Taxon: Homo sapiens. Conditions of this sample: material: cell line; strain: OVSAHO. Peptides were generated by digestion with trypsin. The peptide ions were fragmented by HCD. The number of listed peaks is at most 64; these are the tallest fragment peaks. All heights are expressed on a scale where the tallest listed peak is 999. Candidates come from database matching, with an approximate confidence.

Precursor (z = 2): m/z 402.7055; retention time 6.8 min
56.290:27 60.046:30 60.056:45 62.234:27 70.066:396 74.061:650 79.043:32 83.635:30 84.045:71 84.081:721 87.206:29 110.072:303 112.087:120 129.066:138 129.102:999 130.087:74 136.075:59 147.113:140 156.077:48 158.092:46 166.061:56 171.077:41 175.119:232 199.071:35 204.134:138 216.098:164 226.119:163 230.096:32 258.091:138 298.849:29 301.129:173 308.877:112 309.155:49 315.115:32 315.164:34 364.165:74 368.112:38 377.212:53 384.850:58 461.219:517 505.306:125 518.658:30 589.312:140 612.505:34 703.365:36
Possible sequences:
  TNKPC[+57.0215]GK | 99%
Modified residues: carbamidomethylation on C5
Elemental formula: C32H57N11O11S
Theoretical neutral mass: 803.3960 Da
Source protein: BRCA2 and CDKN1A-interacting protein (BCCIP, Q9P287)
Protein's organism: Homo sapiens
Observed mass: 803.396 Da
Matched peaks: immonium P at 70.066; a1 at 74.061; immonium K-NH3 at 84.081; y1-H2O at 129.102; y1-NH3 at 130.087; y1 at 147.113; b2-NH3 at 199.071; y2 at 204.134; b2 at 216.098; y3 at 364.165; y4 at 461.219; y5 at 589.312